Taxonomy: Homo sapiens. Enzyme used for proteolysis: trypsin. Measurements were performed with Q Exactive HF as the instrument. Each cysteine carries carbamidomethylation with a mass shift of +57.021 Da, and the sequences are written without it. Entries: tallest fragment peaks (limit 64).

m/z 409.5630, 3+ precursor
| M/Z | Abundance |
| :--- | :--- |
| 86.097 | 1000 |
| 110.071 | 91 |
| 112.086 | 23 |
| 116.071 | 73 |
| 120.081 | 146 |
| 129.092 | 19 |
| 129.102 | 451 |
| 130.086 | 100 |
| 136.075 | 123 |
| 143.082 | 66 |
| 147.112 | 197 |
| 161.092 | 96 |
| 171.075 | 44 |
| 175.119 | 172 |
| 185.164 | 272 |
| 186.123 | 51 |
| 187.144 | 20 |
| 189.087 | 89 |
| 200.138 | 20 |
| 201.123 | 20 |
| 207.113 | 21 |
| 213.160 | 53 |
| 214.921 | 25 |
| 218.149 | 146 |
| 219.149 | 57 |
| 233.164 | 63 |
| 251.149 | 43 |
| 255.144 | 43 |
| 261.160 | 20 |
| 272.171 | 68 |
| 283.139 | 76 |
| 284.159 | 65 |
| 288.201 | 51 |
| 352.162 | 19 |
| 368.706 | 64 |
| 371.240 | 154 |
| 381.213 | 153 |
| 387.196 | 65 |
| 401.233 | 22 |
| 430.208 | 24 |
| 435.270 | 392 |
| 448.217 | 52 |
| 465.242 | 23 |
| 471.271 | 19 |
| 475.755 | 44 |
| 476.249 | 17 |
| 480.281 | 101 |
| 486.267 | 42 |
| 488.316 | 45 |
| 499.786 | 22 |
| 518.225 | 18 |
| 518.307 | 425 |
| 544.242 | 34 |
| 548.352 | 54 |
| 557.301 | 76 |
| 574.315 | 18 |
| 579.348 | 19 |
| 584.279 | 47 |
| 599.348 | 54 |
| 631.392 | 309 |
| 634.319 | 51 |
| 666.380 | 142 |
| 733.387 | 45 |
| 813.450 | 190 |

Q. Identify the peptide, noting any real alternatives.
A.
1) LDGKFSVVYAK (99%)

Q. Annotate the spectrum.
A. {"86.097": "imm L/I", "120.081": "imm F", "129.102": "y1-H2O+", "130.086": "y1-NH3+", "136.075": "imm Y", "147.112": "y1+", "200.138": "y2-H2O+", "201.123": "a2+", "218.149": "y2+", "381.213": "y3+", "448.217": "int DGKF", "471.271": "y8++", "480.281": "y4+", "499.786": "y9++", "557.301": "y10++", "579.348": "y5+", "666.380": "y6+", "813.450": "y7+"}

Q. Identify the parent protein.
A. Alpha-2-HS-glycoprotein (AHSG, P02765), residues 121 to 131.